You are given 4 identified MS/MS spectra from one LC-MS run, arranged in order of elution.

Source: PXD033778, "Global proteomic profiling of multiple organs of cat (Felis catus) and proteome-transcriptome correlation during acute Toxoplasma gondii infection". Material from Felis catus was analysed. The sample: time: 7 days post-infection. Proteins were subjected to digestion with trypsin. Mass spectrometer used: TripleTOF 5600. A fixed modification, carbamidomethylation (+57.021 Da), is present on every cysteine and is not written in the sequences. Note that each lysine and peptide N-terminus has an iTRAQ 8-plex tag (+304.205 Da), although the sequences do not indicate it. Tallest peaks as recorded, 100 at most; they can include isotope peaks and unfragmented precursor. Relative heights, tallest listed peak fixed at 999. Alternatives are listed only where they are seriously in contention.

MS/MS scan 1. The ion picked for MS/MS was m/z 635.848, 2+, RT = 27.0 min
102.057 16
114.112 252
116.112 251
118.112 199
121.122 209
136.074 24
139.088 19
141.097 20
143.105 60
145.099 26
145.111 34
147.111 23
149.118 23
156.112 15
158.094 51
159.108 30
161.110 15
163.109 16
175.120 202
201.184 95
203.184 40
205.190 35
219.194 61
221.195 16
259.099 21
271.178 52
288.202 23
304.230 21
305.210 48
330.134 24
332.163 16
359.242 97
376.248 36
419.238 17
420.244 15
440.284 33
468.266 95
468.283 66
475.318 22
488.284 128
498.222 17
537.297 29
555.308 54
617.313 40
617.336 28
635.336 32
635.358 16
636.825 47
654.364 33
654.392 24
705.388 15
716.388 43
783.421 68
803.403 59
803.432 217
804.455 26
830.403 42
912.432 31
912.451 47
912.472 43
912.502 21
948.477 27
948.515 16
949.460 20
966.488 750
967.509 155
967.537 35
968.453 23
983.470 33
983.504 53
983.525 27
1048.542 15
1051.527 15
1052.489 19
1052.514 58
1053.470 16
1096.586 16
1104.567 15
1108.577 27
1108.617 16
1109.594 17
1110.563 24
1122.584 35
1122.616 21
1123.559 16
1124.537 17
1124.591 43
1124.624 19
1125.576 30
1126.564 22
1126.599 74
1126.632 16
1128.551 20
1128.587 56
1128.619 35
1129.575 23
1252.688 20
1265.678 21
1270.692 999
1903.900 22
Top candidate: YSVEEALR
Confidence: firm
Matched intensity: 51%; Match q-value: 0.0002; Protein's organism: Felis catus; Stretches of unproven order: none
Annotation: 102.057 [imm. E] | 114.112 [reporter ion] | 116.112 [reporter ion] | 118.112 [reporter ion] | 121.122 [reporter ion] | 136.074 [imm. Y] | 158.094 [y_1-NH3+] | 175.120 [y_1+] | 271.178 [y_2-NH3+] | 288.202 [y_2+] | 359.242 [y_3+] | 440.284 [a_1+] | 468.283 [b_1+] | 488.284 [y_4+] | 537.297 [b_2-H2O+] | 555.308 [b_2+] | 617.336 [y_5+] | 654.364 [b_3+] | 716.388 [y_6+] | 783.421 [b_4+] | 803.432 [y_7+] | 912.451 [b_5+] | 983.504 [b_6+] | 1096.586 [b_7+] | 1270.692 [parent+]

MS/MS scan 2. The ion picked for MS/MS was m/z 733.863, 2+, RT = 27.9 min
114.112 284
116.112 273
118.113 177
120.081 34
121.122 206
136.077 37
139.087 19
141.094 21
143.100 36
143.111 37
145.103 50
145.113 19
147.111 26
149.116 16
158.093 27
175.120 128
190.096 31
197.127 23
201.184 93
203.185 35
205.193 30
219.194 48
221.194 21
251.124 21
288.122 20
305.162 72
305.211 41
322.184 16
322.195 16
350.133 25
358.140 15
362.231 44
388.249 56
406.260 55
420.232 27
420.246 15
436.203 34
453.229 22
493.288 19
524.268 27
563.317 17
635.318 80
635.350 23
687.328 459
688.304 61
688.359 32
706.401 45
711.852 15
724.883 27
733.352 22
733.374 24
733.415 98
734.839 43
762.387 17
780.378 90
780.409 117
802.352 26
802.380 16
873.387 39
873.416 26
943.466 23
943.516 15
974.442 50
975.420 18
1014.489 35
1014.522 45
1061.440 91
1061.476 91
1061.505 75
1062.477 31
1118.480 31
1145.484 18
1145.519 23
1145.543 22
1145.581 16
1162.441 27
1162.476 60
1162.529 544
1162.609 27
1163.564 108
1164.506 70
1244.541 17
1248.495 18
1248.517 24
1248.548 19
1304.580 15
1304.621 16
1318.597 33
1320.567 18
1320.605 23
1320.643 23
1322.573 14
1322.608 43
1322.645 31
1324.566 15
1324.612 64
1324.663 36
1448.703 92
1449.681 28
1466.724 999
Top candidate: TSTADYAMFR
Confidence: firm
Matched intensity: 52%; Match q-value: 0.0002; Protein's organism: Felis catus; Stretches of unproven order: none
Annotation: 114.112 [reporter ion] | 116.112 [reporter ion] | 118.113 [reporter ion] | 121.122 [reporter ion] | 136.077 [imm. Y] | 158.093 [y_1-NH3+] | 175.120 [y_1+] | 305.162 [y_2-NH3+] | 305.211 [tag ion] | 322.184 [y_2+] | 350.133 [internal ADY] | 406.260 [b_1+] | 436.203 [y_3-NH3+] | 453.229 [y_3+] | 493.288 [b_2+] | 524.268 [y_4+] | 687.328 [y_5+] | 762.387 [b_5-H2O+] | 780.409 [b_5+] | 802.352 [y_6+] | 873.387 [y_7+] | 943.466 [b_6+] | 974.442 [y_8+] | 1014.489 [b_7+] | 1061.476 [y_9+] | 1062.477 [y_9+ isotope] | 1145.543 [b_8+] | 1466.724 [parent+]

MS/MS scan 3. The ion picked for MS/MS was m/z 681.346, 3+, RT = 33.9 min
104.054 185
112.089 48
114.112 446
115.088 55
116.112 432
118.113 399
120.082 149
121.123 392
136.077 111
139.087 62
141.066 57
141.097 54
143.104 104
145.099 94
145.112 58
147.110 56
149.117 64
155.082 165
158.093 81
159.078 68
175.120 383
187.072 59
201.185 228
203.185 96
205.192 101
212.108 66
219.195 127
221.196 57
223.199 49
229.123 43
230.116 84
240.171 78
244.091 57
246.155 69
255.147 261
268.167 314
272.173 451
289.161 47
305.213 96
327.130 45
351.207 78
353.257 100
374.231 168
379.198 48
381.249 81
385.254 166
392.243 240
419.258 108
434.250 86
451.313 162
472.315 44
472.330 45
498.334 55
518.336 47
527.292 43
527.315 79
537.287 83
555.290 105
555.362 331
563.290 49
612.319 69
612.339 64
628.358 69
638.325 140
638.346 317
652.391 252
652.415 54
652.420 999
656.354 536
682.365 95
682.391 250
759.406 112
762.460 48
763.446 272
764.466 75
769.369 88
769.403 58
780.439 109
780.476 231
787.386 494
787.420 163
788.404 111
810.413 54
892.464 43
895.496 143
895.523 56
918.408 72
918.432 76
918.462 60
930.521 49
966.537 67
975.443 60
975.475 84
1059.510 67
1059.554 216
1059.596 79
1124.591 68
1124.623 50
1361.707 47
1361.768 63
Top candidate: SYTMMGTADQPGLIPR
Confidence: firm
Matched intensity: 54%; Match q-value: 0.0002; Protein's organism: Felis catus; Stretches of unproven order: Y2-T3
Annotation: 104.054 [imm. M] | 114.112 [reporter ion] | 116.112 [reporter ion] | 118.113 [reporter ion] | 121.123 [reporter ion] | 136.077 [imm. Y] | 141.066 [internal GT-H2O] | 155.082 [internal PG] | 158.093 [y_1-NH3+] | 159.078 [internal GT] | 175.120 [y_1+] | 187.072 [internal AD] | 244.091 [internal DQ] | 255.147 [y_2-NH3+] | 268.167 [internal PGL] | 272.173 [y_2+] | 305.213 [tag ion] | 381.249 [internal PGLI] | 385.254 [y_3+] | 392.243 [b_1+] | 498.334 [y_4+] | 527.315 [a_2+] | 537.287 [b_2-H2O+] | 555.362 [y_5+] | 628.358 [a_3+] | 638.346 [b_3-H2O+] | 652.415 [y_6+] | 656.354 [b_3+] | 763.446 [y_7-NH3+] | 769.369 [b_4-H2O+] | 780.476 [y_7+] | 787.386 [b_4+] | 895.496 [y_8+] | 918.432 [b_5+] | 966.537 [y_9+] | 975.443 [b_6+] | 1124.591 [y_11+]

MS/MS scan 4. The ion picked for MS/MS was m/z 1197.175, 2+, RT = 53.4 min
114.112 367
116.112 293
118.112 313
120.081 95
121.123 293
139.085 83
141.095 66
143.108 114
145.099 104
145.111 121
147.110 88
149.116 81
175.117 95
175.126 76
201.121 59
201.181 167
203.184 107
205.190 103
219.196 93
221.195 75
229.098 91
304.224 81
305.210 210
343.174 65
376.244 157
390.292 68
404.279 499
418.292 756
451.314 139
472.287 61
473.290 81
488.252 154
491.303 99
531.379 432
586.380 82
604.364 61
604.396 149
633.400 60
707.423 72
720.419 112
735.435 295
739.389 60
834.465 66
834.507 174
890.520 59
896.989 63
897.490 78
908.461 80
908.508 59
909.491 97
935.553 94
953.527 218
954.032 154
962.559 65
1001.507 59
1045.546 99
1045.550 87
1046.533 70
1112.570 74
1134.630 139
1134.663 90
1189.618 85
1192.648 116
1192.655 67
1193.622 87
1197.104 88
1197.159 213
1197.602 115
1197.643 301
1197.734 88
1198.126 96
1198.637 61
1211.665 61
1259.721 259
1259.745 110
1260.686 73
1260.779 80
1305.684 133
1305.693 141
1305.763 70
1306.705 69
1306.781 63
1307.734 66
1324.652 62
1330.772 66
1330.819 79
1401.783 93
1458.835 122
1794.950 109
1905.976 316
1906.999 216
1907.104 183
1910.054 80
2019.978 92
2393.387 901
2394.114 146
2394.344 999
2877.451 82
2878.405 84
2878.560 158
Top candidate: VSLMVTGAAPISSPVLMFLR
Confidence: firm
Matched intensity: 24%; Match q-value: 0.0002; Protein's organism: Felis catus; Stretches of unproven order: S2-L3, P10-S12, S13-L19
Annotation: 114.112 [reporter ion] | 116.112 [reporter ion] | 118.112 [reporter ion] | 121.123 [reporter ion] | 175.117 [y_1+] | 305.210 [tag ion] | 404.279 [b_1+] | 586.380 [b_3-H2O+] | 604.396 [b_3+] | 735.435 [b_4+] | 834.507 [b_5+] | 935.553 [b_6+] | 962.559 [y_8+] | 1134.663 [b_9+] | 1259.721 [y_11+] | 1330.772 [y_12+] | 1401.783 [y_13+] | 1458.835 [y_14+]